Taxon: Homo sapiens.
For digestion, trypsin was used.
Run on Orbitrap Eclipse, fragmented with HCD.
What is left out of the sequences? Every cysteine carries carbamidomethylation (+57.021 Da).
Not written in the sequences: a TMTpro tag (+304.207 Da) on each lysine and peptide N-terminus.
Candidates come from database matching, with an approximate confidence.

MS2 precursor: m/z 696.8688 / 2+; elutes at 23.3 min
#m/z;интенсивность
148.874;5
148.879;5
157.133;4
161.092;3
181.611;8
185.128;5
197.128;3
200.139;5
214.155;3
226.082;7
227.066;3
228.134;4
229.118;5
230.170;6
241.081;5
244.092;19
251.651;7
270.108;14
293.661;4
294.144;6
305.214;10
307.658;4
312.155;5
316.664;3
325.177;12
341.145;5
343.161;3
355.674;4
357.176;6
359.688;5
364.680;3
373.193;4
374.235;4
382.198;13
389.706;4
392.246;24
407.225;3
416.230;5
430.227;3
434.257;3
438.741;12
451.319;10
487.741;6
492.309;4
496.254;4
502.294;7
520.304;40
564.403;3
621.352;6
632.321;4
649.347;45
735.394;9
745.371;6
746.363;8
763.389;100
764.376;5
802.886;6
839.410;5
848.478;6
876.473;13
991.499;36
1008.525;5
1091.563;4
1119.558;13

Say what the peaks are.
161.09	y2 +AA
392.25	b1 +S
520.30	b2 +Q
649.35	b3 +E
763.39	b4 +N
876.47	b5 +I
991.50	b6 +D
1119.56	b7 +Q
502.29	b2-18
632.32	b3-17
745.37	b4-18
746.36	b4-17
492.31	a2
621.35	a3
735.39	a4
848.48	a5
1091.56	a7
157.13	internal LA-28
185.13	internal LA
200.14	internal NI-28
226.08	internal EN-18
228.13	internal NI
229.12	internal ID
244.09	internal EN
343.16	internal NID
357.18	internal ENI
305.21	tag ion

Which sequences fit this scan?
- SQENIDQLAA | 99%

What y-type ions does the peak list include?
y2.

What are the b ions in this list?
b1, b2, b3, b4, b5, b6 and b7.

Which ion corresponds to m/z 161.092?
The ion observed at m/z 161.092 is y2. It represents the last 2 residues (AA), charge 1+.

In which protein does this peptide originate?
Histone PARylation factor 1 (HPF1, Q9NWY4), residues 337 to 346.